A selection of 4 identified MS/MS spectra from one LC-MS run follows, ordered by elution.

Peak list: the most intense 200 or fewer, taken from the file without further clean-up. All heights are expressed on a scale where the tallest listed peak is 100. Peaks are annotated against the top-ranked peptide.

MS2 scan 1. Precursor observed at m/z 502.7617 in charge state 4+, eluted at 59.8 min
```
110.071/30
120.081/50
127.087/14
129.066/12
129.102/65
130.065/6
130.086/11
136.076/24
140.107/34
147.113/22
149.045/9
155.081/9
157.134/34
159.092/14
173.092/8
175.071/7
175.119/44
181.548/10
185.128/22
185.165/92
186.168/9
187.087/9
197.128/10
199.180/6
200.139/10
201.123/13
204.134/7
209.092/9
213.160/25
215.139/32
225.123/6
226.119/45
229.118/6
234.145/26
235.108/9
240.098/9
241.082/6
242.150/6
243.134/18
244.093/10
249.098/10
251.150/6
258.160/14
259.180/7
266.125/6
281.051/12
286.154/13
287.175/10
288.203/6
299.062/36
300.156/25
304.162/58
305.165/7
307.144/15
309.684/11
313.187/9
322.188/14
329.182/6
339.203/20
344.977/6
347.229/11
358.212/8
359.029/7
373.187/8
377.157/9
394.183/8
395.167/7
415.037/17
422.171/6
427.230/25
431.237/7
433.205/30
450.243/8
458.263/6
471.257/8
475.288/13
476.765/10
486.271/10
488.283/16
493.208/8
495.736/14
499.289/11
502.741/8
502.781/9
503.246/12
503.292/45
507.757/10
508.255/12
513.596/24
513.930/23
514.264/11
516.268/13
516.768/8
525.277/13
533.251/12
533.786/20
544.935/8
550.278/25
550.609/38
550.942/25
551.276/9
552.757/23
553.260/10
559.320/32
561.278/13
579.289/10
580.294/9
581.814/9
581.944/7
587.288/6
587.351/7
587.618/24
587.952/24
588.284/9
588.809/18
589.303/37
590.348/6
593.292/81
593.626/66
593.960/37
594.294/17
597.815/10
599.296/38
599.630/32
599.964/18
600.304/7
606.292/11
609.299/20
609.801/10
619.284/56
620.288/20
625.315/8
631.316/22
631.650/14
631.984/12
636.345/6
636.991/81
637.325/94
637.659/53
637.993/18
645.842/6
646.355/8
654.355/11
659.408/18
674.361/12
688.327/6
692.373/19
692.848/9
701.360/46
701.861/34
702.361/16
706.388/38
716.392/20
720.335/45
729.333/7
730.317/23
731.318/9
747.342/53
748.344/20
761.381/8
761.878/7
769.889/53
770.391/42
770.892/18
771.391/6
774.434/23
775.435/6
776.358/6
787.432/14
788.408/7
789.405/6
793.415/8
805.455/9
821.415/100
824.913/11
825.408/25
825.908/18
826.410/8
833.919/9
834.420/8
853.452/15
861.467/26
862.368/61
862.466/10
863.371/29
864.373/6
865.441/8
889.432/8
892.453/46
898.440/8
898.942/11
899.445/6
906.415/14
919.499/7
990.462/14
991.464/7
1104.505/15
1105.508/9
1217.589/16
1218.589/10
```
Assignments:
175.119  y1 +R
304.162  y2 +E
433.205  y3 +E
619.284  y4 +W
747.342  y5 +Q
862.368  y6 +D
990.462  y7 +K
495.736  y7²⁺
1104.505  y8 +N
552.757  y8²⁺
1217.589  y9 +L
609.299  y9²⁺
701.360  y10²⁺ +K[+56.0262]
769.889  y11²⁺ +H
513.596  y11³⁺
833.919  y12²⁺ +Q
898.440  y13²⁺ +E
599.296  y13³⁺
636.991  y14³⁺ +L
213.160  b2 +VL
286.154  y2-H2O
729.333  y5-H2O
730.317  y5-NH3
692.848  y10-NH3²⁺
761.381  y11-NH3²⁺
824.913  y12-H2O²⁺
825.408  y12-NH3²⁺
889.432  y13-H2O²⁺
185.165  a2
377.157  internal-EQH-H2O
395.167  internal-EQH
450.243  internal-QHK[+56.0262]
471.257  internal-LNKD
508.255  internal-LEQH
579.289  internal-EQHK[+56.0262]
110.071  imm(H)
159.092  imm(W)
186.168  a2 iso1
305.165  y2 iso1
513.930  y11³⁺ iso1
514.264  y11³⁺ iso2
553.260  y8²⁺ iso1
599.630  y13³⁺ iso1
599.964  y13³⁺ iso2
600.304  y13³⁺ iso3
609.801  y9²⁺ iso1
620.288  y4 iso1
637.325  y14³⁺ iso1
637.659  y14³⁺ iso2
637.993  y14³⁺ iso3
701.861  y10²⁺ iso1
702.361  y10²⁺ iso2
731.318  y5-NH3 iso1
748.344  y5 iso1
761.878  y11-NH3²⁺ iso1
770.391  y11²⁺ iso1
770.892  y11²⁺ iso2
771.391  y11²⁺ iso3
825.908  y12-NH3²⁺ iso1
826.410  y12-NH3²⁺ iso2
834.420  y12²⁺ iso1
863.371  y6 iso1
864.373  y6 iso2
898.942  y13²⁺ iso1
899.445  y13²⁺ iso2
991.464  y7 iso1
1105.508  y8 iso1
1218.589  y9 iso1
ID: VLEQHK[+56.0262]LNKDQWEER (probable, 90%)

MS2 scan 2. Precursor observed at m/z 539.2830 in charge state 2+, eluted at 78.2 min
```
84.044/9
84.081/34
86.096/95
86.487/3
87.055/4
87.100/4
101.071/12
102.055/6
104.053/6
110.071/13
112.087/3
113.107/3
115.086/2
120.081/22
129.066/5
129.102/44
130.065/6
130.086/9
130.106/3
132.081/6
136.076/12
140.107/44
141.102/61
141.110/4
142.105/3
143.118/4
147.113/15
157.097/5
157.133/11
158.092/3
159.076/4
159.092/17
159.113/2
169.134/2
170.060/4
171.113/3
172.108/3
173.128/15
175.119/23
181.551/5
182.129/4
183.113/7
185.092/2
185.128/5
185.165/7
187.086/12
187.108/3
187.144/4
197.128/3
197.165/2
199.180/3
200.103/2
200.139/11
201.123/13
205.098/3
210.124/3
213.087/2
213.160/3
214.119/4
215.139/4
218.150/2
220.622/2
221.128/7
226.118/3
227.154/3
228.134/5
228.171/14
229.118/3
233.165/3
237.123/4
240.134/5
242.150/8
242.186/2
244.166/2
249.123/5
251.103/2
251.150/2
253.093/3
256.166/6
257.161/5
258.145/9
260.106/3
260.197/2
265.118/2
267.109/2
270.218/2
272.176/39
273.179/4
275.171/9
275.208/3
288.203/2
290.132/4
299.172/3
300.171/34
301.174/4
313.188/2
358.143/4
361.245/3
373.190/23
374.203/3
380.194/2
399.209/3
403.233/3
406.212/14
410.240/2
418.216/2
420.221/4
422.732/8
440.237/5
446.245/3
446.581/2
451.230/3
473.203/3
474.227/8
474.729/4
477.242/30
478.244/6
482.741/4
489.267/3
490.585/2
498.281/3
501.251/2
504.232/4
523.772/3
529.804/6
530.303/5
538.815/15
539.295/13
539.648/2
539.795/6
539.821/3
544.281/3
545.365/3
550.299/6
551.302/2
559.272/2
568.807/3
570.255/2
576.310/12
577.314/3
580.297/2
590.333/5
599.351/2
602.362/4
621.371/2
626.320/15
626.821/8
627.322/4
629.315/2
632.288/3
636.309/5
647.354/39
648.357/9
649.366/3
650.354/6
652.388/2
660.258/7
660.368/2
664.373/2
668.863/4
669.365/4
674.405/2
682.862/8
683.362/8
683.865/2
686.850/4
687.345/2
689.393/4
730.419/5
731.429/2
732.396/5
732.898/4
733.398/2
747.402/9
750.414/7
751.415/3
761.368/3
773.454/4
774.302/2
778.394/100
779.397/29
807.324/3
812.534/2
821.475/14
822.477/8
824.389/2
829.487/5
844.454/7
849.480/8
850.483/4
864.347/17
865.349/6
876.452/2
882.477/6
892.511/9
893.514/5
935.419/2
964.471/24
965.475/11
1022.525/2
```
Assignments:
147.113  y1 +K
275.171  y2 +Q
406.212  y3 +M
590.333  y4 +K[+56.0262]
647.354  y5 +G
778.394  y6 +M
964.471  y7 +W
482.741  y7²⁺
300.171  b2 +IW
129.102  y1-H2O
130.086  y1-NH3
257.161  y2-H2O
258.145  y2-NH3
761.368  y6-NH3
474.227  y7-NH3²⁺
272.176  a2
373.190  internal-MGK[+56.0262]
501.251  internal-GK[+56.0262]MQ
504.232  internal-MGK[+56.0262]M
559.272  internal-WMGK[+56.0262]
84.044  imm(Q-NH3)
84.081  imm(K-NH3)
86.096  imm(L/I)
101.071  imm(Q)
104.053  imm(M)
159.092  imm(W)
87.100  imm(L/I) iso1
130.106  y1-H2O iso1
273.179  a2 iso1
301.174  b2 iso1
474.729  y7-NH3²⁺ iso1
648.357  y5 iso1
649.366  y5 iso2
779.397  y6 iso1
965.475  y7 iso1
ID: IWMGK[+56.0262]MQK (probable, 90%)

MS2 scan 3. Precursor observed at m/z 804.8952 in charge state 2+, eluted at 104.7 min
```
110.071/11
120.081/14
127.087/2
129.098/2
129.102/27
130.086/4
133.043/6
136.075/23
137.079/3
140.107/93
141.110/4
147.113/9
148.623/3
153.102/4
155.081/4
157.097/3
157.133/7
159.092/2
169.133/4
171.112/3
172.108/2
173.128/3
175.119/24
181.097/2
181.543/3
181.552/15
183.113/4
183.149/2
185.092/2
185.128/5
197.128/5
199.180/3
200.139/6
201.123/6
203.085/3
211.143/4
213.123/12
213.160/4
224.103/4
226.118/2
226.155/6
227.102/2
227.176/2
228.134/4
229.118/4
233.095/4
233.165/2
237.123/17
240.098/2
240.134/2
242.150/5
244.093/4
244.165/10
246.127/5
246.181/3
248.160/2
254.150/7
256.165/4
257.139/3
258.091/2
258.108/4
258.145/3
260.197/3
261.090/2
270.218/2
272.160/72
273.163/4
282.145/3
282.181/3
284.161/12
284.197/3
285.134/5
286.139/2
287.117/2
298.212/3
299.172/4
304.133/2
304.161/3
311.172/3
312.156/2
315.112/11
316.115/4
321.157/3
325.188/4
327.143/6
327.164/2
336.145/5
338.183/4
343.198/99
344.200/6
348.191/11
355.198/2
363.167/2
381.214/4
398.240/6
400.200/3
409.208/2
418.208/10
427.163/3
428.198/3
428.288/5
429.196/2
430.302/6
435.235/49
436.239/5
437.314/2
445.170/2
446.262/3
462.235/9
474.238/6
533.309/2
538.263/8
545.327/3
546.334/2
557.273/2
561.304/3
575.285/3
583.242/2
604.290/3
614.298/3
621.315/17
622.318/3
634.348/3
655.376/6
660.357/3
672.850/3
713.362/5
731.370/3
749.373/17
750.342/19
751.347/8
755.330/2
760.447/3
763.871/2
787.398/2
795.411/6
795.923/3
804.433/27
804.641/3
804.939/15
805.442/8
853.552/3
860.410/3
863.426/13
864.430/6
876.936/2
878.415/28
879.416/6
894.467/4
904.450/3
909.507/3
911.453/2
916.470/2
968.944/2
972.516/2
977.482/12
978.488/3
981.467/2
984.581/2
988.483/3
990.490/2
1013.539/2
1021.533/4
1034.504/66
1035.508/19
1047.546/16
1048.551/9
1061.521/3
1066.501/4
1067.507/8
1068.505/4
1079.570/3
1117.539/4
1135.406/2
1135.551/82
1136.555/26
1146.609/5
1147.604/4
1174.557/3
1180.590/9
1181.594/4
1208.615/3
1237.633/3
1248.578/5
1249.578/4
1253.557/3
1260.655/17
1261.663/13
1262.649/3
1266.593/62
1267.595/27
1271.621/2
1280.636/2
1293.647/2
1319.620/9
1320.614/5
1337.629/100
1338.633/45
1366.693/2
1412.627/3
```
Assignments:
175.119  y1 +R
338.183  y2 +Y
435.235  y3 +P
621.315  y4 +W
749.373  y5 +Q
878.415  y6 +E
977.482  y7 +V
1034.504  y8 +G
1135.551  y9 +T
1266.593  y10 +M
1337.629  y11 +A
272.160  b2 +SK[+56.0262]
343.198  b3 +A
474.238  b4 +M
575.285  b5 +T
731.370  b7 +GV
860.410  b8 +E
988.483  b9 +Q
1174.557  b10 +W
321.157  y2-NH3
418.208  y3-NH3
604.290  y4-NH3
1117.539  y9-H2O
1248.578  y10-H2O
1319.620  y11-H2O
254.150  b2-H2O
325.188  b3-H2O
557.273  b5-H2O
614.298  b6-H2O
713.362  b7-H2O
244.165  a2
129.102  internal-GV-CO
157.097  internal-GV
201.123  internal-VE-CO
203.085  internal-AM
229.118  internal-VE
233.095  internal-MT
240.098  internal-EQ-H2O
240.134  internal-TGV-H2O
256.165  internal-K[+56.0262]A
258.108  internal-EQ
258.145  internal-TGV
286.139  internal-GVE
304.133  internal-AMT
136.075  imm(Y)
159.092  imm(W)
137.079  imm(Y) iso1
273.163  b2 iso1
344.200  b3 iso1
436.239  y3 iso1
622.318  y4 iso1
879.416  y6 iso1
978.488  y7 iso1
1035.508  y8 iso1
1136.555  y9 iso1
1249.578  y10-H2O iso1
1267.595  y10 iso1
1320.614  y11-H2O iso1
1338.633  y11 iso1
ID: SK[+56.0262]AMTGVEQWPYR (probable, 90%)

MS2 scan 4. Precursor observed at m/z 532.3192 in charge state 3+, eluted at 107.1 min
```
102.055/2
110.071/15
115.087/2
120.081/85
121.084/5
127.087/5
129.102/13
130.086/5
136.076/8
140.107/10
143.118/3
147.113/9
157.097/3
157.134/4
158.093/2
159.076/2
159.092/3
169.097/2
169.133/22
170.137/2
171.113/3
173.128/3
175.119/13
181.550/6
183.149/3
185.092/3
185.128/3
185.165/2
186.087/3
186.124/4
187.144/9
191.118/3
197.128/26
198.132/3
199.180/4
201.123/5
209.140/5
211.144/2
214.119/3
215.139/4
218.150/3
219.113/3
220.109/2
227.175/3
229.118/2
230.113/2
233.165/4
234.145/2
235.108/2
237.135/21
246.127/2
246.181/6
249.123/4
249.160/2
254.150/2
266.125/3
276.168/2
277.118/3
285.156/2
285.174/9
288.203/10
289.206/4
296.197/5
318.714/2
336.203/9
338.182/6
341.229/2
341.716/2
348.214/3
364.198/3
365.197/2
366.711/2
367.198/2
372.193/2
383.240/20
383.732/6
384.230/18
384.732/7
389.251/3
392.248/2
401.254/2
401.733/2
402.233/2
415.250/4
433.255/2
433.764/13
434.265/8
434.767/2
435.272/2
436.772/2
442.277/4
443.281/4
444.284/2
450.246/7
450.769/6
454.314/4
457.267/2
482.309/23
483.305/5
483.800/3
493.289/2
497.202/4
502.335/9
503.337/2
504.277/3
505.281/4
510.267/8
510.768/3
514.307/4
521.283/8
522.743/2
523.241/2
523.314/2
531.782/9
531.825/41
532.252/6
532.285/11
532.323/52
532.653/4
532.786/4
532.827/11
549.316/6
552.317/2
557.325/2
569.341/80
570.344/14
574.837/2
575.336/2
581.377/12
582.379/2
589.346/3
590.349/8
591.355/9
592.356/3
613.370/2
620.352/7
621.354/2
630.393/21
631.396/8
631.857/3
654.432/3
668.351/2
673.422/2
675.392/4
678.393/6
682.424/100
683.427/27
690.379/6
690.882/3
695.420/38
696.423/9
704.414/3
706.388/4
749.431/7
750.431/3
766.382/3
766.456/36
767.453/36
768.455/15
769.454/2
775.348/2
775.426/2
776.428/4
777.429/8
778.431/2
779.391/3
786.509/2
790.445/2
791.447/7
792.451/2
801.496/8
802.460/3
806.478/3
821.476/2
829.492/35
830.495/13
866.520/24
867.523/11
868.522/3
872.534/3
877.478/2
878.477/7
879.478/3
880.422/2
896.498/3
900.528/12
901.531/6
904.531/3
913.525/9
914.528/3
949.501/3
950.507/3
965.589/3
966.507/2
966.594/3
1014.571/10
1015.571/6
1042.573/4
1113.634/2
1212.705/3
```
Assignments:
147.113  y1 +K
246.181  y2 +V
383.240  y3 +H
482.309  y4 +V
581.377  y5 +V
695.420  y6 +N
348.214  y6²⁺
766.456  y7 +A
383.732  y7²⁺
913.525  y8 +F
457.267  y8²⁺
341.229  b2 +RK[+56.0262]
454.314  b3 +L
569.341  b4 +D
285.174  b4²⁺
682.424  b5 +L
341.716  b5²⁺
829.492  b6 +F
415.250  b6²⁺
900.528  b7 +A
450.769  b7²⁺
1014.571  b8 +N
1113.634  b9 +V
557.325  b9²⁺
1212.705  b10 +V
675.392  b11²⁺ +H
129.102  y1-H2O
130.086  y1-NH3
678.393  y6-NH3
749.431  y7-NH3
896.498  y8-NH3
552.317  b4-NH3
276.168  b4-H2O²⁺
654.432  a5
801.496  a6
872.534  a7
532.323  precursor³⁺
158.093  internal-AN-CO
186.087  internal-AN
186.124  internal-NV-CO
191.118  internal-FA-CO
201.123  internal-LD-CO
209.140  internal-VH-CO
214.119  internal-NV
219.113  internal-FA
229.118  internal-LD
237.135  internal-VH
285.156  internal-ANV
336.203  internal-VVH
435.272  internal-VVHV
450.246  internal-NVVH
110.071  imm(H)
120.081  imm(F)
121.084  imm(F) iso1
532.653  precursor³⁺ iso1
570.344  b4 iso1
582.379  y5 iso1
683.427  b5 iso1
696.423  y6 iso1
750.431  y7-NH3 iso1
830.495  b6 iso1
901.531  b7 iso1
914.528  y8 iso1
1015.571  b8 iso1
ID: RK[+56.0262]LDLFANVVHVK (probable, 90%)

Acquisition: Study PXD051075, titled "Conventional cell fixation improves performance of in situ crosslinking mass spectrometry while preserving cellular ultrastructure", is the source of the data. The study's record names Escherichia coli and Homo sapiens. Sample conditions: strain: A549; material: cells; treatment: no fixation; dose: 1 mM labeling reagent; time: 30 min labeling; medium: Ham's F-12K with 10% FBS. The digest was prepared with trypsin. Acquisition details: instrument Orbitrap Eclipse, fragmentation HCD.